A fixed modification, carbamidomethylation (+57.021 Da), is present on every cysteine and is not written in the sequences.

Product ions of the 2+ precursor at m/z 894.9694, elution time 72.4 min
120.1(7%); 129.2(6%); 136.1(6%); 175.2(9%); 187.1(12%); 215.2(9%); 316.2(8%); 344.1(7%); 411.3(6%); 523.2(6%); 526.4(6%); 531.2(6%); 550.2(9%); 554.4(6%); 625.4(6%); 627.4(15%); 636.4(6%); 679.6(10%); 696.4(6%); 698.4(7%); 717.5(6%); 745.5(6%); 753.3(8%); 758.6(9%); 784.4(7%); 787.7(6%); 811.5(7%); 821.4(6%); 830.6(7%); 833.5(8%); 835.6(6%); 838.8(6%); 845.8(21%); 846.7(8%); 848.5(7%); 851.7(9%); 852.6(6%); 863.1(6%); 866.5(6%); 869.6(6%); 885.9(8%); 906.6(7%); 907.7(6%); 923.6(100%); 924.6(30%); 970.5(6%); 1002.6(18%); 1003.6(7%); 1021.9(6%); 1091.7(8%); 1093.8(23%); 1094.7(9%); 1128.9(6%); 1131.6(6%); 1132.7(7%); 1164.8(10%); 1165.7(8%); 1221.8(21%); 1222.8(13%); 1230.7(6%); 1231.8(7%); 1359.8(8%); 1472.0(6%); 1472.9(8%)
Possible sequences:
1) VAM(ox)SYGAGIPQAPELLR - high, 99%
Formula: C79H129N21O24S | Calculated monoisotopic mass: 1787.9240 Da | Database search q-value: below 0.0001 | Source protein: Sel1 repeat-containing protein (TGME49_254490, S8F782) | Taxon: Toxoplasma gondii | Observed mass: 1787.924 Da | Order not fixed by the main ion series: A2-M3, S4-Y5, P10-Q11, P13-L16
Matched peaks:
120.1(7%) <?>; 129.2(6%) <?>; 136.1(6%) <imm(Y)>; 175.2(9%) <y1>; 187.1(12%) <?>; 215.2(9%) <?>; 316.2(8%) <?>; 344.1(7%) <?>; 411.3(6%) <?>; 523.2(6%) <?>; 526.4(6%) <?>; 531.2(6%) <?>; 550.2(9%) <b5-H2O>; 554.4(6%) <?>; 625.4(6%) <b6>; 627.4(15%) <y5>; 636.4(6%) <?>; 679.6(10%) <?>; 696.4(6%) <b7>; 698.4(7%) <y6>; 717.5(6%) <?>; 745.5(6%) <?>; 753.3(8%) <b8>; 758.6(9%) <?>; 784.4(7%) <?>; 787.7(6%) <?>; 811.5(7%) <?>; 821.4(6%) <?>; 830.6(7%) <?>; 833.5(8%) <?>; 835.6(6%) <?>; 838.8(6%) <?>; 845.8(21%) <y16^2>; 846.7(8%) <?>; 848.5(7%) <b9-H2O>; 851.7(9%) <?>; 852.6(6%) <?>; 863.1(6%) <?>; 866.5(6%) <b9>; 869.6(6%) <?>; 885.9(8%) <?>; 906.6(7%) <y8-NH3>; 907.7(6%) <?>; 923.6(100%) <y8>; 924.6(30%) <y8 13C>; 970.5(6%) <?>; 1002.6(18%) <?>; 1003.6(7%) <?>; 1021.9(6%) <?>; 1091.7(8%) <b11>; 1093.8(23%) <y10>; 1094.7(9%) <y10 13C>; 1128.9(6%) <?>; 1131.6(6%) <?>; 1132.7(7%) <?>; 1164.8(10%) <y11>; 1165.7(8%) <y11 13C>; 1221.8(21%) <y12>; 1222.8(13%) <y12 13C>; 1230.7(6%) <?>; 1231.8(7%) <?>; 1359.8(8%) <?>; 1472.0(6%) <y14>; 1472.9(8%) <?>

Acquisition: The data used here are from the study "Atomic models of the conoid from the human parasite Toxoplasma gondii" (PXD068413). The sample is from Toxoplasma gondii. The proteins underwent trypsin digestion. Instrument | Orbitrap Eclipse. MS2 resolution: low (0.5 m/z tolerance).